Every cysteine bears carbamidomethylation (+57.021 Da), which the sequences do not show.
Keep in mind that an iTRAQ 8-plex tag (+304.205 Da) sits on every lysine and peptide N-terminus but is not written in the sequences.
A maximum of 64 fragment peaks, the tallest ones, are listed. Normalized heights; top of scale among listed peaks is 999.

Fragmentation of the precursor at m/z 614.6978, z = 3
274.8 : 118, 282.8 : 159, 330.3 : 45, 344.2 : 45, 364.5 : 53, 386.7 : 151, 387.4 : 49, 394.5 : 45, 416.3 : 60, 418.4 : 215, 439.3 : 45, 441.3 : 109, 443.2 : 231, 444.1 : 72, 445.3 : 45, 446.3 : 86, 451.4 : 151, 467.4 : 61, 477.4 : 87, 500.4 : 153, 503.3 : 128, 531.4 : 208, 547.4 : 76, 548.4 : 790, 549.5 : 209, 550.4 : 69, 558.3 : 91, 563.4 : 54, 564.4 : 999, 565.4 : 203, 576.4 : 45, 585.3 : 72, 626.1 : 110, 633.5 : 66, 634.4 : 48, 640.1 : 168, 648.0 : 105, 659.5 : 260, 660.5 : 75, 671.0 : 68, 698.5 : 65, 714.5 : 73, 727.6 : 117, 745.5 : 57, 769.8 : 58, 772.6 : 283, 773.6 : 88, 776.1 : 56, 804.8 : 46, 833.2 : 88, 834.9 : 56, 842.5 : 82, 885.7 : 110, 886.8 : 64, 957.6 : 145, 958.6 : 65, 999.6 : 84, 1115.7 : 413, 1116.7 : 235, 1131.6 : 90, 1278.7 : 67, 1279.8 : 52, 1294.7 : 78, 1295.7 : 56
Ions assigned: 451.4 y_1, 564.4 y_2, 282.8 y_2(2+), 727.6 y_3, 364.5 y_3(2+), 842.5 y_4, 957.6 y_5, 418.4 b_1, 531.4 b_2, 659.5 b_3, 772.6 b_4, 885.7 b_5, 443.2 b_5(2+), 1115.7 b_7, 558.3 b_7(2+), 1278.7 b_8, 640.1 b_8(2+), 547.4 y_2-17, 503.3 a_2, 565.4 y_2 13C, 660.5 b_3 13C, 773.6 b_4 13C, 886.8 b_5 13C, 958.6 y_5 13C, 1116.7 b_7 13C, 1279.8 b_8 13C
Potential peptides:
* IIQLLDDYP[Oxidation]K: high, 90%
Theoretical neutral mass: 1841.0760 Da
Precursor mass error: -2.4 ppm
Explained intensity: 57%
Cleavages seen: 9 of 9
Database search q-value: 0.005
Precursor neutral mass: 1841.072 Da
Order taken from the database: none

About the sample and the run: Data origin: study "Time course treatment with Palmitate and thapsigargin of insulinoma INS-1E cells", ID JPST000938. Organism of origin: Rattus rattus. The digesting enzyme was trypsin. The peptide ions were fragmented by CID; the mass spectrometer was LTQ Orbitrap Velos. MS2 resolution: low (0.5 m/z tolerance).